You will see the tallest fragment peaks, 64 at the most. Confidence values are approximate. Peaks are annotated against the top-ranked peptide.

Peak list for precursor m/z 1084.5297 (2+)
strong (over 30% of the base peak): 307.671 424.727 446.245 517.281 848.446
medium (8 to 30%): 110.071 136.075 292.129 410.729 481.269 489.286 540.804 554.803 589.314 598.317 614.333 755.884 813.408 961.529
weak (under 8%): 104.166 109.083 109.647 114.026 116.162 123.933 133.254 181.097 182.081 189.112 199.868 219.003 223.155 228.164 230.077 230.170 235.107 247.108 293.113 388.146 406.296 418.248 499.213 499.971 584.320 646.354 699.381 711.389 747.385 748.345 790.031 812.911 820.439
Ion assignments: 517.28 b3; 848.45 b6; 446.25 b2; 589.31 b9-H2O 2+; 136.08 Imm-Y; 598.32 b9 2+; 292.13 y2-H2O; 614.33 b4; 554.80 b8 2+; 110.07 Imm-H; 961.53 b7; 755.88 b12 2+; 489.29 a3; 293.11 y2-NH3; 235.11 int FS; 230.17 cleaved tag; 388.15 int SDNA; 418.25 a2; 711.39 b5; 182.08 y1; 812.91 b13 2+; 230.08 int DN
Possible identities:
1. (+229.16)-SEAPPHIFSISDNAYQY (99%)
PTMs: a TMT 6/10/11-plex tag on the N-terminus | Formula: C96[13C]4H143N22[15N]O31 | Monoisotopic mass: 2167.0425 Da | Intensity explained: 50% | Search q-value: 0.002 | Cleavage: one end was not made by the enzyme | Stretches of unproven order: S1-E2, I10-D12, A14-Q16

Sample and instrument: Organism: Oryctolagus cuniculus. The sample: strain: New Zealand White; material: left ventricular myocardium; tmt channels: daunorubicin-treated and saline control, 3 animals each. Digestion enzyme: trypsin. MS instrument: Q Exactive | fragmentation: HCD.